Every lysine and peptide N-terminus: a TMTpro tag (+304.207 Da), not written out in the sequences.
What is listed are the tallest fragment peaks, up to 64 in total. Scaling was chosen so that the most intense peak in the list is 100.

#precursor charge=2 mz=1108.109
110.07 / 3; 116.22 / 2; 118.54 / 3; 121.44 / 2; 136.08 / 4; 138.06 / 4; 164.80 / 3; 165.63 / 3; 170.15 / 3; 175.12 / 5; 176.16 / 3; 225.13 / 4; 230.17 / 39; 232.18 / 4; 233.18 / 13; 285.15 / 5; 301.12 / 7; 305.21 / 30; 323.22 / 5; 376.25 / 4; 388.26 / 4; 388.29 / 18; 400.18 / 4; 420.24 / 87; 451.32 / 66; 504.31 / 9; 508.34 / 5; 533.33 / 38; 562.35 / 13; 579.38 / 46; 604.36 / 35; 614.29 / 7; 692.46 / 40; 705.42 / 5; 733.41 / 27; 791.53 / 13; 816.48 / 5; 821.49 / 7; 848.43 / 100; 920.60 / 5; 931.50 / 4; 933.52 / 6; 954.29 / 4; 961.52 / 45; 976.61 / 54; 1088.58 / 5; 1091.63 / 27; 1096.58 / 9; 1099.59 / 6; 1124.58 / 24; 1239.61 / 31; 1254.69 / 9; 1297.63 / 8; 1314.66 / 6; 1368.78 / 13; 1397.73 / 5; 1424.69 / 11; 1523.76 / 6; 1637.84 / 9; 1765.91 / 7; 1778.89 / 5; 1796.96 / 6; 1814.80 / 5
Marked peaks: 451.32 (y1) | 579.38 (y2) | 692.46 (y3) | 791.53 (y4) | 976.61 (y6) | 1091.63 (y7) | 420.24 (b1) | 533.33 (b2) | 604.36 (b3) | 733.41 (b4) | 848.43 (b5) | 961.52 (b6) | 1124.58 (b7) | 1239.61 (b8) | 1424.69 (b10) | 1523.76 (b11) | 562.35 (y2-NH3) | 933.52 (a6) | 1096.58 (a7) | 1099.59 (p-NH3²⁺) | 285.15 (int GQV) | 301.12 (int DGQ) | 400.18 (int DGQV) | 136.08 (Imm-Y) | 305.21 (intact tag)
Top hit: DLAEDLYDGQVLQK (firm, 99%)
Modifications: only the fixed ones
Molecular formula: C86[13C]14H161N19[15N]4O32
Backbone bonds with an ion: 12 of 13
Species: Mus musculus
Neutral mass: 2214.203 Da
Order taken from the database: G9-Q10

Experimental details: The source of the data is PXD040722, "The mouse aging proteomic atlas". The sample was obtained from Mus musculus. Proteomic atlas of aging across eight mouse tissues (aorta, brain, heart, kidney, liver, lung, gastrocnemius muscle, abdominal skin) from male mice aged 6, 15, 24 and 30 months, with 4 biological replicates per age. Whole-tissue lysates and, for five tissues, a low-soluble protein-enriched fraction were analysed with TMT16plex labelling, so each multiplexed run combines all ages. The proteins had been digested by trypsin. MS/MS acquired on Orbitrap Fusion Lumos.